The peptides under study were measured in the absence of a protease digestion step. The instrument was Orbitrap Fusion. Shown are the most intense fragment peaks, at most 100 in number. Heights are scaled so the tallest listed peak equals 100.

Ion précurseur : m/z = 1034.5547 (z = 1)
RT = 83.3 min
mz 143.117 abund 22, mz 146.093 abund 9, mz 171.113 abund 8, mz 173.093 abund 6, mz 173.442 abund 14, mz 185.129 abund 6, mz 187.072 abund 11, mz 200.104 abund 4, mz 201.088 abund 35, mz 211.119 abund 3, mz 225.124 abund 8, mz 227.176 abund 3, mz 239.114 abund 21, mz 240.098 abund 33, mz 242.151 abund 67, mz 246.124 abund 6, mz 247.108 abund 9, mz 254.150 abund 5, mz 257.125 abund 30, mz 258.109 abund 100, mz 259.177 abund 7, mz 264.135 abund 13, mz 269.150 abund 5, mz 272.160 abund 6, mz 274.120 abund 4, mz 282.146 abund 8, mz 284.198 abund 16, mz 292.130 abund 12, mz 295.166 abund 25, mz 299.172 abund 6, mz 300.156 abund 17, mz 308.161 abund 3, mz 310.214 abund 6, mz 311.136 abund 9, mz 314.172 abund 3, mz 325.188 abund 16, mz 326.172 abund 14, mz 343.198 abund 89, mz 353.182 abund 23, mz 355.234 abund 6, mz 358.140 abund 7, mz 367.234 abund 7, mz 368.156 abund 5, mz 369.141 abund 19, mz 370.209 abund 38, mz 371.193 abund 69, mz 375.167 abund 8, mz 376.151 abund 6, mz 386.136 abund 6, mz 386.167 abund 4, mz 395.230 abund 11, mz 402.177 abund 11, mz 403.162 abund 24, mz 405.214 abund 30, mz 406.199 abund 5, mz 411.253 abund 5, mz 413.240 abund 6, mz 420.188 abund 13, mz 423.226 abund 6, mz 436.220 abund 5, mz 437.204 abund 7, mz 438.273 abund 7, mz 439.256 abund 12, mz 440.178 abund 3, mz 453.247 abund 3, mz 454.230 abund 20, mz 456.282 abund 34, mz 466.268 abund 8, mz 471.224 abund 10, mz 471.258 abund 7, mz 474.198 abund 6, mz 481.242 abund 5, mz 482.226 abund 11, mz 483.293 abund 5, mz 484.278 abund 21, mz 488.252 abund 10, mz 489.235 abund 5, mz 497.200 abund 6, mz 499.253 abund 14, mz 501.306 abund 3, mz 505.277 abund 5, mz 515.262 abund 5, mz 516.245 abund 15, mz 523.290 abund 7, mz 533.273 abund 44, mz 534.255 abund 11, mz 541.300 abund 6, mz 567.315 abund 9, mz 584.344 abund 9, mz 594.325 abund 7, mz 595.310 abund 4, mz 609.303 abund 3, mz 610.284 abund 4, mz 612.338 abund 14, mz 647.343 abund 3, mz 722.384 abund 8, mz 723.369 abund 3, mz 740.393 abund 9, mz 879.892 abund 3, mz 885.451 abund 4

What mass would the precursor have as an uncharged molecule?
The neutral mass is 1033.547 Da, from (m/z − 1.00728) × 1.

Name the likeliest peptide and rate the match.
AEGILQQYI (fairly high, 85%); else LQELQQYI (very low, 15%)
Another sequence also explains some of the peaks.

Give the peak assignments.
a2: 173.093
b2: 201.088
b3: 258.109
EGI-H2O internal: 282.146
GIL internal: 284.198
y2: 295.166
EGI internal: 300.156
a4: 343.198
b4-H2O: 353.182
ILQ internal: 355.234
LQQ internal: 370.209
b4: 371.193
y3-H2O: 405.214
EGIL internal: 413.240
QQY internal: 420.188
y3: 423.226
a5: 456.282
b5-H2O: 466.268
ILQQ internal: 483.293
b5: 484.278
y4-H2O: 533.273
y4-NH3: 534.255
a6: 584.344
b6-H2O: 594.325
b6-NH3: 595.310
b6: 612.338
y5-NH3: 647.343
b7-H2O: 722.384
b7-NH3: 723.369
b7: 740.393
b8-H2O: 885.451

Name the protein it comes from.
LIM and calponin homology domains-containing protein 1 (LIMCH1, Q9UPQ0), residues 439 to 447.

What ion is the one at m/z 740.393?
m/z 740.393 is b7: the first 7 residues (AEGILQQ), charge 1+.